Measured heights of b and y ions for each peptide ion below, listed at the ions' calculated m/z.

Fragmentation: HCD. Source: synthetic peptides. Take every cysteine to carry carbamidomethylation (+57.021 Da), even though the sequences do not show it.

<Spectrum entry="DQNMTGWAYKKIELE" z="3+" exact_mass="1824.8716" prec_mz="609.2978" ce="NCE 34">
<mz>148.060 244.093 261.145 358.136 380.234 390.187 461.766 489.176 497.284 503.271 590.224 590.324 618.835 631.366 669.359 734.879 759.461 791.900 839.917 922.524 993.562 1179.641 1236.662 1337.710</mz>
<ab>80 100 50 29 3 5 7 3 20 4 3 17 72 20 82 39 16 55 2 18 20 3 7 4</ab>
<ion>"y1" "b2" "y2" "b3" "y6²⁺" "y3" "y7²⁺" "b4" "y8²⁺" "y4" "b5" "y9²⁺" "y10²⁺" "y5" "y11²⁺" "y12²⁺" "y6" "y13²⁺" "b14²⁺" "y7" "y8" "y9" "y10" "y11"</ion>
</Spectrum>

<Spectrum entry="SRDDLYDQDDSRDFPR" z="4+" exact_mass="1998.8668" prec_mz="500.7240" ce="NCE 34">
<mz>175.119 237.601 244.140 272.172 359.167 389.204 419.240 446.717 474.194 504.231 534.267 568.260 586.252 587.278 625.773 707.305 750.342 865.369</mz>
<ab>12 1 3 10 9 47 31 22 100 17 4 41 4 72 64 14 9 5</ab>
<ion>"y1" "b4²⁺" "b2" "y2" "b3" "y6²⁺" "y3" "y7²⁺" "b4" "y8²⁺" "y4" "y9²⁺" "y14³⁺" "b5" "y10²⁺" "y11²⁺" "b6" "b7"</ion>
</Spectrum>

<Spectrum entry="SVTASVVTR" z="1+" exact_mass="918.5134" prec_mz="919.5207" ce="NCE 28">
<mz>175.119 276.167 359.193 375.235 446.225 474.303 545.293 644.361</mz>
<ab>100 18 25 16 21 17 23 19</ab>
<ion>"y1" "y2" "b4" "y3" "b5" "y4" "b6" "b7"</ion>
</Spectrum>

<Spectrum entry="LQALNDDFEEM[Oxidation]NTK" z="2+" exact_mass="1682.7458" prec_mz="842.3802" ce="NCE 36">
<mz>147.113 242.150 248.160 313.187 362.203 509.239 638.281 686.290 767.324 914.392 1029.419 1144.446 1258.489 1371.573 1442.610</mz>
<ab>5 100 8 64 15 14 12 1 10 11 7 6 8 2 3</ab>
<ion>"y1" "b2" "y2" "b3" "y3" "y4" "y5" "y11²⁺" "y6" "y7" "y8" "y9" "y10" "y11" "y12"</ion>
</Spectrum>

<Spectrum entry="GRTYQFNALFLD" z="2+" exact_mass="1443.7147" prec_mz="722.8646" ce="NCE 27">
<mz>134.045 214.130 247.129 394.197 434.209 469.728 478.241 507.281 526.270 578.318 599.804 606.299 656.346 694.354 753.368 867.411 938.448 1051.532 1198.600</mz>
<ab>2 1 66 19 7 50 2 3 31 2 25 11 6 1 8 10 42 100 81</ab>
<ion>"y1" "b2" "y2" "y3" "b7²⁺" "b8²⁺" "b4" "y4" "b9²⁺" "y5" "b10²⁺" "b5" "b11²⁺" "y11²⁺" "b6" "b7" "b8" "b9" "b10"</ion>
</Spectrum>

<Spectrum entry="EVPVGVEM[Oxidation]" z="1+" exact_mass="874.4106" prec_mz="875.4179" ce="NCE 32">
<mz>166.053 229.118 295.096 326.171 394.164 425.239 451.186 482.261 550.254 581.329 647.307 710.372</mz>
<ab>19 9 30 5 6 3 19 55 6 8 100 4</ab>
<ion>"y1" "b2" "y2" "b3" "y3" "b4" "y4" "b5" "y5" "b6" "y6" "b7"</ion>
</Spectrum>

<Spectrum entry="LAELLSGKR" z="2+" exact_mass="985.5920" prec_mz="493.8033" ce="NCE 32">
<mz>175.119 185.128 224.137 280.679 303.214 314.171 337.221 360.235 401.743 427.255 437.261 447.267 540.339 560.352 673.436 802.478 873.515</mz>
<ab>19 80 1 5 2 67 12 18 23 17 40 88 1 100 66 85 39</ab>
<ion>"y1" "b2" "y4²⁺" "y5²⁺" "y2" "b3" "y6²⁺" "y3" "y7²⁺" "b4" "y8²⁺" "y4" "b5" "y5" "y6" "y7" "y8"</ion>
</Spectrum>

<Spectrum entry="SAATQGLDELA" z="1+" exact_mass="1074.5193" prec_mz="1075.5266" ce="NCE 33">
<mz>159.076 203.139 230.114 331.161 459.220 516.241 629.325 744.352 745.373 873.395 986.479</mz>
<ab>37 8 100 45 35 45 27 32 16 36 27</ab>
<ion>"b2" "y2" "b3" "b4" "b5" "b6" "b7" "b8" "y7" "b9" "b10"</ion>
</Spectrum>

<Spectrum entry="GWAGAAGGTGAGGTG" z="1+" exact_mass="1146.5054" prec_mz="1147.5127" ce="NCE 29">
<mz>177.087 234.108 244.108 291.130 315.145 362.167 372.167 419.188 443.204 514.241 520.236 571.262 577.258 628.284 634.279 705.316 729.331 776.353 786.353 833.375 857.390 904.412 914.411 971.433 1072.481</mz>
<ab>2 3 9 5 11 14 12 33 33 45 50 28 52 29 100 78 38 19 25 38 46 39 16 12 18</ab>
<ion>"y2" "y3" "b2" "y4" "b3" "y5" "b4" "y6" "b5" "b6" "y7" "b7" "y8" "b8" "y9" "y10" "b9" "y11" "b10" "y12" "b11" "y13" "b12" "b13" "b14"</ion>
</Spectrum>

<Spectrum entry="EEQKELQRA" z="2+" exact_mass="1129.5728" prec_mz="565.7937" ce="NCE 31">
<mz>246.156 259.092 372.722 374.215 387.151 436.751 487.299 501.272 521.270 616.341 644.289 744.436 872.495</mz>
<ab>12 9 11 23 5 21 57 10 30 100 6 65 31</ab>
<ion>"y2" "b2" "y6²⁺" "y3" "b3" "y7²⁺" "y4" "y8²⁺" "b8²⁺" "y5" "b5" "y6" "y7"</ion>
</Spectrum>

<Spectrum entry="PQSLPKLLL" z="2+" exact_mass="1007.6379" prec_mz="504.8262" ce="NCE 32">
<mz>132.102 226.119 245.186 292.213 313.151 326.195 358.270 382.737 426.235 439.279 456.300 486.365 523.287 583.418 651.382 696.502 764.466 783.534 877.551 911.592</mz>
<ab>20 99 49 4 42 11 3 45 55 30 2 7 13 100 31 13 36 38 11 13</ab>
<ion>"y1" "b2" "y2" "y5²⁺" "b3" "b6²⁺" "y3" "b7²⁺" "b4" "b8²⁺" "y8²⁺" "y4" "b5" "y5" "b6" "y6" "b7" "y7" "b8" "y8"</ion>
</Spectrum>